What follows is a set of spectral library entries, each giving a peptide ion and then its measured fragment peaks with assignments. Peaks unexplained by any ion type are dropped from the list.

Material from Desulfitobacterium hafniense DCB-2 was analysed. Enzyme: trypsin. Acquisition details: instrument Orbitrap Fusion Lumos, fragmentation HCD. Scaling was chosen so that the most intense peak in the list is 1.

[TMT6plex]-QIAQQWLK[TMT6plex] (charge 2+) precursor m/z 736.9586
159.0928;0.07 (imm(W))
200.1043;0.07 (internal AQ)
230.1718;1.00 (cleaved tag)
257.1262;0.05 (internal QQ)
313.1890;0.06 (internal IAQ)
330.2364;0.37 (a1)
358.2317;0.94 (b1)
376.2787;0.58 (y1)
443.3215;0.15 (a2)
471.3166;0.42 (b2)
489.3638;0.33 (y2)
542.3544;0.35 (b3)
642.4174;0.07 (a4)
670.4135;0.36 (b4)
675.4445;0.31 (y3)
728.4458;0.06 (p-NH3^2)
770.4781;0.13 (a5)
786.4764;0.08 (y4-NH3)
798.4730;0.42 (b5)
803.5034;0.15 (y4)
914.5349;0.07 (y5-NH3)
931.5627;0.13 (y5)
956.5562;0.10 (a6)
984.5537;0.18 (b6)
1002.6005;0.28 (y6)
1097.6396;0.10 (b7)
1115.6816;0.16 (y7)
Confidence in the match: firm